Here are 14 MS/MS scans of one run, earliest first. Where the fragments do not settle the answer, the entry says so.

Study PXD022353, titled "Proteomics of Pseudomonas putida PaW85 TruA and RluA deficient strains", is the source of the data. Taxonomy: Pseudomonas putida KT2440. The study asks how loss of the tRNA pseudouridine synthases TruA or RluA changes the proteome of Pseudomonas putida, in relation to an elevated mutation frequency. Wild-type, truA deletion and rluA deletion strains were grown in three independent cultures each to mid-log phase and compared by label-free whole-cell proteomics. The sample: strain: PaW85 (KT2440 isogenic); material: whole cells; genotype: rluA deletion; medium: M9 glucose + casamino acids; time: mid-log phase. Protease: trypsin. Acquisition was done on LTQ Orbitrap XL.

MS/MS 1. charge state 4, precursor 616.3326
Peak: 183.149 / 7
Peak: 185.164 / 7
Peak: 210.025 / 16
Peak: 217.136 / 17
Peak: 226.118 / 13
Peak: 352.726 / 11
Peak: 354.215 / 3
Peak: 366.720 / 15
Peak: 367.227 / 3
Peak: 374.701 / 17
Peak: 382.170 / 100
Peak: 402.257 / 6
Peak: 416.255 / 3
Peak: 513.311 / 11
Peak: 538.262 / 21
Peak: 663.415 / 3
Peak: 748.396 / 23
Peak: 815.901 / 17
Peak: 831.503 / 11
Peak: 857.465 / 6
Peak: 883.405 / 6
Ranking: {"VPQKPLPAPTDKPSEQPLGVPEH via the M+1 peak": "60%"}
Observed mass: 2461.301 Da (M+1 peak)
Annotated peaks:
382.170	y3
748.396	y7
538.262	y5
374.701	y7 2+
815.901	y15 2+
226.118	int PQ
831.503	b8
857.465	b16 2+
663.415	b6
416.255	b8 2+

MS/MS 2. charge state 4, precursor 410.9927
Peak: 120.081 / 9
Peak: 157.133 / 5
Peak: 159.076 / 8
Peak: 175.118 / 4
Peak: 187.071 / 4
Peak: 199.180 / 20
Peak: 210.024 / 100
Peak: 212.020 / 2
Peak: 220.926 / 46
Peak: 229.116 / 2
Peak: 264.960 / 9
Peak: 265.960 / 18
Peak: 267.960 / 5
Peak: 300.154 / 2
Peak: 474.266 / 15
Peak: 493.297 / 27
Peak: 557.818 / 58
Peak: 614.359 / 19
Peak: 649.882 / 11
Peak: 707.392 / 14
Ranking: {"LLDAIEASKRPSLAR via the M+1 peak": "45%", "LLDAIEASKRPALSR via the M+1 peak": "40%"}
The fragments do not clearly separate these candidates.
Observed mass: 1639.942 Da (M+1 peak)
Annotated peaks, taking the likeliest candidate:
557.818	y10 2+
493.297	y9 2+
199.180	a2
614.359	y11 2+
707.392	y13 2+
649.882	y12 2+
159.076	int AS
187.071	int DA
175.118	y1
300.154	int LDA
229.116	int LD

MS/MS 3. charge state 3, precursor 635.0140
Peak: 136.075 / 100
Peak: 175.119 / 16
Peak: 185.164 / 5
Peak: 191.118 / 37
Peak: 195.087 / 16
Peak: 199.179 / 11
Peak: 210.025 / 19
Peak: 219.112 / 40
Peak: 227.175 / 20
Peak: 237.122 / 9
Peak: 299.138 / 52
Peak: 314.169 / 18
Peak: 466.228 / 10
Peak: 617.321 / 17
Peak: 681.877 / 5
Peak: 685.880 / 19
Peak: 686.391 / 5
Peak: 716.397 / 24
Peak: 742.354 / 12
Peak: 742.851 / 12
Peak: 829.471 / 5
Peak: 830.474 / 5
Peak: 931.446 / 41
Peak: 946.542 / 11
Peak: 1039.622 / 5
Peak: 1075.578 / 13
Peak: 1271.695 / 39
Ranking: {"FAAEIVPVEVTEGKEKR via the M+1 peak": "90%"}
Monoisotopic mass: 1901.0258 Da
Explained intensity: 34%
Observed mass: 1902.020 Da (M+1 peak)
Annotated peaks:
219.112	b2
1271.695	y11
191.118	a2
685.880	y12 2+
314.169	int AEI
175.119	y1
1075.578	y9
946.542	y8

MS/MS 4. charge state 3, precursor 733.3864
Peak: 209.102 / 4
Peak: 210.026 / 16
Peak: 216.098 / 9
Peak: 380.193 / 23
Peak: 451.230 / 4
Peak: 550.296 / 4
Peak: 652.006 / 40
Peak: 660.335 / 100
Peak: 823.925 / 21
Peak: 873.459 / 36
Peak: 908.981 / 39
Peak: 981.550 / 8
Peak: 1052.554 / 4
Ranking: {"LEHAVIVDPVRQEEFTASR via the M+2 peak": "45%", "LEHAVVLDPVRQEEFTASR via the M+2 peak": "15%"}
The fragments do not clearly separate these candidates.
Observed mass: 2197.137 Da (M+2 peak)
Annotated peaks, taking the likeliest candidate:
660.335	y11 2+
652.006	y17 3+
908.981	y16 2+
873.459	y15 2+
380.193	b3
823.925	y14 2+
451.230	b4
550.296	b5
209.102	int HA

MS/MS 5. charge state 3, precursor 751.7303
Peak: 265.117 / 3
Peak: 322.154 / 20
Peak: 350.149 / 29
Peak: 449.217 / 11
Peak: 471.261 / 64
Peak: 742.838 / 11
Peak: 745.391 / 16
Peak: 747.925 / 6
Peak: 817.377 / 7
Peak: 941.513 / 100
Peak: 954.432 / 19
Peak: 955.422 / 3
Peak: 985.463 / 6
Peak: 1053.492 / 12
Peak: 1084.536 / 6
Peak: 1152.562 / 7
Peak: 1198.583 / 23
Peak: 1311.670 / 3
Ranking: {"EYSAGHIVGAVNIPQDKLANR via the M+1 peak": "90%"}
Monoisotopic mass: 2251.1709 Da
Explained intensity: 66%
Observed mass: 2252.169 Da (M+1 peak)
Annotated peaks:
941.513	y8
471.261	y8 2+
1198.583	b12
745.391	prec-H2O 3+
985.463	b10
747.925	y14 2+
1084.536	b11
265.117	a2
1311.670	b13

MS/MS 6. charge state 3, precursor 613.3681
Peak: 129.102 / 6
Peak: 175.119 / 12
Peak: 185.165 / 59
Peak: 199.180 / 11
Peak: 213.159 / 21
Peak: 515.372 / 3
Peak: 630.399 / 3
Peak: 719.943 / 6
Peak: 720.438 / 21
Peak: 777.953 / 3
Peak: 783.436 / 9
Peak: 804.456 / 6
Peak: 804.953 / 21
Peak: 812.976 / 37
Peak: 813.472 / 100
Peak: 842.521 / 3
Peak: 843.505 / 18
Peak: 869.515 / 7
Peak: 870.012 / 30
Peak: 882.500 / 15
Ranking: {"VLADDRLVIGGVN(+0.98)LVKR": "90%"}
Monoisotopic mass: 1837.0785 Da
Explained intensity: 81%
Observed mass: 1837.082 Da
Annotated peaks:
813.472	y15 2+
185.165	a2
870.012	y16 2+
213.159	b2
804.953	y15-NH3 2+
720.438	y13 2+
843.505	y8
882.500	b8
175.119	y1
783.436	b7
777.953	y14 2+
515.372	y4
630.399	y5

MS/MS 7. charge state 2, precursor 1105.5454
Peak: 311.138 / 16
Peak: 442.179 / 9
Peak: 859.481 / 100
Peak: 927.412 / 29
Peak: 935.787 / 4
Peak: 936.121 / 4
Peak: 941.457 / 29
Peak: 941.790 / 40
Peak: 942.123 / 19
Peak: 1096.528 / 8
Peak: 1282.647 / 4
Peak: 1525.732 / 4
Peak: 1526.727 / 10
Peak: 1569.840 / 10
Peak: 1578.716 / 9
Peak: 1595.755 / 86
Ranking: {"YFMLKQDNIKPEEYFSR via the M+2 peak": "90%"}
Monoisotopic mass: 2207.0721 Da
Explained intensity: 19%
Observed mass: 2209.076 Da (M+2 peak)
Annotated peaks:
927.412	y7
311.138	b2
1526.727	y12 M+1
442.179	b3
1282.647	y10
1525.732	y12

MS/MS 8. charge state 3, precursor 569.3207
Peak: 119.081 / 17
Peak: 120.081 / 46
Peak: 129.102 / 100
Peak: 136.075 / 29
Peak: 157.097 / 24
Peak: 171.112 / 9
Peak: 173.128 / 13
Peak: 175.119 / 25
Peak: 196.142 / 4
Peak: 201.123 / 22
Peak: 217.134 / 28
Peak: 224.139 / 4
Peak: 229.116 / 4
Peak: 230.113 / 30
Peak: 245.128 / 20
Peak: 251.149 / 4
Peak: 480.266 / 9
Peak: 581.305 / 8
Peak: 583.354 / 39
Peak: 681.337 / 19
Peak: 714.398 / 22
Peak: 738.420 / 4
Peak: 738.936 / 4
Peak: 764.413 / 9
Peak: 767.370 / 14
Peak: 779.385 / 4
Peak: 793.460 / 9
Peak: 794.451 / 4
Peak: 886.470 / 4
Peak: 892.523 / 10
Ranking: {"TQAVIIDHLMPPLTR via the M+1 peak": "80%"}
Observed mass: 1704.940 Da (M+1 peak)
Annotated peaks:
583.354	y5
230.113	b2
175.119	y1
714.398	y6
738.420	y13 2+

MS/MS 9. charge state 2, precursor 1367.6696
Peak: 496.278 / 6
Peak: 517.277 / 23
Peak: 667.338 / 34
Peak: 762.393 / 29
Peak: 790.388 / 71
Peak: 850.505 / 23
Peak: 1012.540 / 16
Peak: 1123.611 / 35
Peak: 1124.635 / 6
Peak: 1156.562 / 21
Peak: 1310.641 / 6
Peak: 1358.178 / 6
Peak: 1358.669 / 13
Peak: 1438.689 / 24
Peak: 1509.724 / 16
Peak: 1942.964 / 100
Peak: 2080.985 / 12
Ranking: {"FGAITYHPVAEKFDINFDESYIR via the M+2 peak": "60%"}
Observed mass: 2733.325 Da (M+2 peak)
Annotated peaks:
1942.964	y16
790.388	b7
667.338	y5
762.393	a7
1156.562	y9
1358.669	prec-NH3 2+ M+1
1358.178	prec-NH3 2+

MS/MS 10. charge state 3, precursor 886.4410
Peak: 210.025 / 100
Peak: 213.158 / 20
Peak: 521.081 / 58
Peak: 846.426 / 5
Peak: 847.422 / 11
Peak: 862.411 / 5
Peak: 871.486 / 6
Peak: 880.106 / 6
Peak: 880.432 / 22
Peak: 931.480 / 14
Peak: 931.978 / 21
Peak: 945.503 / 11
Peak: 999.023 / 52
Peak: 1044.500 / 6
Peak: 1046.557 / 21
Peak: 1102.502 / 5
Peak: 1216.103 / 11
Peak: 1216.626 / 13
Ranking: {"VLIQDHIDHC(+57.02)LEHTVEALATGER via the M+1 peak": "60%"}
Observed mass: 2656.301 Da (M+1 peak)
Annotated peaks:
880.432	prec-NH3 3+
1046.557	y10
213.158	b2
945.503	y9
847.422	b14-H2O 2+
880.106	prec-H2O 3+
1044.500	y18 2+
846.426	y8

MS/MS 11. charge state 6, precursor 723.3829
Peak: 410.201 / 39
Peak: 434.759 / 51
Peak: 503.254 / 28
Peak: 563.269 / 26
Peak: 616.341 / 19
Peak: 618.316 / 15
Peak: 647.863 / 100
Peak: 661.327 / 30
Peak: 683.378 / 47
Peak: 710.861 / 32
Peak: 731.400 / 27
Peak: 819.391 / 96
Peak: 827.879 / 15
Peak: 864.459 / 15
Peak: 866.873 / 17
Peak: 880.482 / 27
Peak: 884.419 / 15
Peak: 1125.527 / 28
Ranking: {"KVLHDSGC(+57.02)EVPVVIC(+57.02)PVGVDHIITNEVAPITDIRPAAGQR via the M+3 peak": "55%"}
Observed mass: 4334.254 Da (M+3 peak)
Annotated peaks:
647.863	y12 2+
434.759	y8 2+
683.378	y13 2+
710.861	b13 2+
661.327	b12 2+
1125.527	b10
880.482	y25 3+
563.269	b10 2+

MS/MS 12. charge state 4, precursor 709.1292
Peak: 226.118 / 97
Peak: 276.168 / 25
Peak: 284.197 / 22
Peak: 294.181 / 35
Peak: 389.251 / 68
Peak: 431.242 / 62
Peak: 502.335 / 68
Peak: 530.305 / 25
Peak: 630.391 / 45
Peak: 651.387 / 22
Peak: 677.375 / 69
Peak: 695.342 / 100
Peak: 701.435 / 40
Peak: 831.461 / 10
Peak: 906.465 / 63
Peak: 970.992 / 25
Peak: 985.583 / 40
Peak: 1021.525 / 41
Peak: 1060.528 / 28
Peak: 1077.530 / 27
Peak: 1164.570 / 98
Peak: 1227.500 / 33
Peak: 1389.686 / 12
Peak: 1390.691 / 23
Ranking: {"ALVVALRDFPQINATYDDEAQIITR via the M+1 peak": "85%"}
Monoisotopic mass: 2831.4818 Da
Explained intensity: 31%
Observed mass: 2832.488 Da (M+1 peak)
Annotated peaks:
389.251	y3
502.335	y4
630.391	y5
985.583	b9
701.435	y6
1060.528	y9
276.168	y2
284.197	b3

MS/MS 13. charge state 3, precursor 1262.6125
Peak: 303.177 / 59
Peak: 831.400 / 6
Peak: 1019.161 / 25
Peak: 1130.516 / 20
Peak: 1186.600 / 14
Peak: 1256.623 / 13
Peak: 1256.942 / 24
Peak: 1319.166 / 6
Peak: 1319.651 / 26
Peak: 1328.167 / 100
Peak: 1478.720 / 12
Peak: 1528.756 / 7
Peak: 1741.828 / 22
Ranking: {"TTIEGLDTPSDPADVASVEEERSWLVNAIDRDQR via the M+1 peak": "60%"}
Observed mass: 3784.816 Da (M+1 peak)
Annotated peaks:
1328.167	y23 2+
303.177	y2
1319.651	y23-NH3 2+
1741.828	b32 2+
1130.516	b11
1186.600	y20 2+
1319.166	y23-H2O 2+
831.400	b8

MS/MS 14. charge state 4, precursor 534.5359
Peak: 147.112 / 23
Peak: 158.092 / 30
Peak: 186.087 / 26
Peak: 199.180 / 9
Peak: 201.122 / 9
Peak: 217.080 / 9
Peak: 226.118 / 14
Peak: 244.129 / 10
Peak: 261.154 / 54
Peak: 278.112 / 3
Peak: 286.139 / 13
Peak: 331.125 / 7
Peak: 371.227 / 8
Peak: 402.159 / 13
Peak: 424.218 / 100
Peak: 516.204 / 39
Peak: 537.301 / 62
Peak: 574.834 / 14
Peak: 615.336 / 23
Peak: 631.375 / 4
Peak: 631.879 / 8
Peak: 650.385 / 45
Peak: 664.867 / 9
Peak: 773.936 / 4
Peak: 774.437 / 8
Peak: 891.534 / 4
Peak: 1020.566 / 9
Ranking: {"NATDNAGDLIKELQLIYNK via the M+2 peak": "99%"}
Monoisotopic mass: 2132.1113 Da
Explained intensity: 89%
Observed mass: 2134.114 Da (M+2 peak)
Annotated peaks:
424.218	y3
537.301	y4
261.154	y2
650.385	y5
516.204	b5
158.092	a2
186.087	b2
147.112	y1
574.834	y9 2+
402.159	b4
286.139	int GDL
244.129	y2-NH3
1020.566	y8
217.080	int TD
371.227	int IKE
774.437	y13 2+ M+1
631.879	y10 2+ M+1
331.125	int TDN
891.534	y7
773.936	y13 2+
631.375	y10 2+
278.112	int YN